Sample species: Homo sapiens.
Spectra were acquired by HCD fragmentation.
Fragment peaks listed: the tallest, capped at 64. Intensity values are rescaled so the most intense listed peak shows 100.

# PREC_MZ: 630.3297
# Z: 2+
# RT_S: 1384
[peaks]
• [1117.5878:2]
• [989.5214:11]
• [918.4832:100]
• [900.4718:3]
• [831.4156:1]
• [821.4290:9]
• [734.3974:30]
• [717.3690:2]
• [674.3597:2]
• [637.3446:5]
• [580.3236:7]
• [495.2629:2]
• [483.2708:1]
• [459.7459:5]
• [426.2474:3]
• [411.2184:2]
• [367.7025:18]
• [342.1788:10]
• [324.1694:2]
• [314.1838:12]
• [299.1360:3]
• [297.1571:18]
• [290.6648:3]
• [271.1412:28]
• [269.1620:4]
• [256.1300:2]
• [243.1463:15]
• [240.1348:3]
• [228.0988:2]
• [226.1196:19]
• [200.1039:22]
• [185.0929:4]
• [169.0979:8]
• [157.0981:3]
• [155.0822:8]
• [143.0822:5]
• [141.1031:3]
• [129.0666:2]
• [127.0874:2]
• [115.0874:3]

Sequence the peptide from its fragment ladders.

The neutral mass is 1258.645 Da for the 2+ precursor at m/z 630.3297.

From the C-terminus, the y series, with water plus one proton (19.018) as its origin:
y(n) 426.2474: +407.2296 = an unresolved gap
y(n) 483.2708: +57.0234 = G
y(n) 580.3236: +97.0528 = P
y(n) 637.3446: +57.0210 = G
y(n) 734.3974: +97.0528 = P
y(n) 821.4290: +87.0316 = S
y(n) 918.4832: +97.0542 = P
y(n) 989.5214: +71.0382 = A
y(n) 1117.5878: +128.0664 = perhaps Q, or A + G (order unknown)
How far from the last y ion to MH+? 142.06 = perhaps A + A

b ions read from the N-terminal end; the starting point is a proton (1.007):
b2 143.0822: +142.0749 = perhaps A + A
b3 200.1039: +57.0217 = G
b4 271.1412: +71.0373 = A
b5 342.1788: +71.0376 = A

What the steps support is {142.0749}GAAPSPGPG{407.2296}; they leave the rest open.

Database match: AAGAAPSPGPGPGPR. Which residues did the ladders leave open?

The gap of 142.0749 is AA, calculated 142.074.
The gap of 407.2296 is PGPR, calculated 407.228.
The peptide's calculated mass is 1258.642 Da.

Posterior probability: 99%
Ions assigned:
| m/z | ion |
|---|---|
| 918.4832 | y10 |
| 734.3974 | y8 |
| 271.1412 | b4 |
| 200.1039 | b3 |
| 367.7025 | y8^2+ |
| 297.1571 | GAAP internal |
| 243.1463 | a4 |
| 314.1838 | a5 |
| 989.5214 | y11 |
| 342.1788 | b5 |
| 821.4290 | y9 |
| 155.0822 | PG internal |
| 169.0979 | AP internal |
| 580.3236 | y6 |
| 637.3446 | y7 |
| 143.0822 | b2 |
| 459.7459 | y10^2+ |
| 185.0929 | PS internal |
| 141.1031 | AP-28 internal |
| 900.4718 | y10-18 |
| 426.2474 | y4 |
| 240.1348 | AAP internal |
| 115.0874 | a2 |
| 157.0981 | PS-28 internal |
| 129.0666 | AG internal |
| 495.2629 | y11^2+ |
| 411.2184 | y9^2+ |
| 127.0874 | PG-28 internal |
| 324.1694 | b5-18 |
| 1117.5878 | y13 |
| 717.3690 | y8-17 |
| 256.1300 | APS internal |
| 483.2708 | y5 |